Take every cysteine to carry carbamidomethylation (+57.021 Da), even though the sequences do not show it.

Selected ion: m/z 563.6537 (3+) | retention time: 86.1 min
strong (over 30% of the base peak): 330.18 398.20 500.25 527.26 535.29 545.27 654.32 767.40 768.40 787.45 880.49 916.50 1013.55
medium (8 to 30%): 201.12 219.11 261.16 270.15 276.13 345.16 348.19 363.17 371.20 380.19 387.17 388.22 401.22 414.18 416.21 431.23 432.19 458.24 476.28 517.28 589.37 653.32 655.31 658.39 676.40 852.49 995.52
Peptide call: KISFLSPEDEALLVK
Estimated confidence: 0.90
Monoisotopic mass: 1687.9396 Da
Share of listed intensity explained: 28%
Backbone bonds with an ion: 5 of 14
Protein match: Dipeptidyl peptidase 3 (g.39086, A0A1B6EWL7)
Marked peaks:
internal ISF-H2O	330.18
internal ISF	348.19
b4	476.28
b5	589.37
b6-H2O	658.39
b6	676.40
y7	787.45
y8	916.50
y9	1013.55

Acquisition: Experimental condition: organism: Cuerna striata; material: spermatostyles (pooled from several males); extract: SDS-PAGE gel slice, in-gel tryptic digest; fraction: gel slice 2. Proteins were digested with trypsin. Acquisition was done on Orbitrap Fusion Lumos.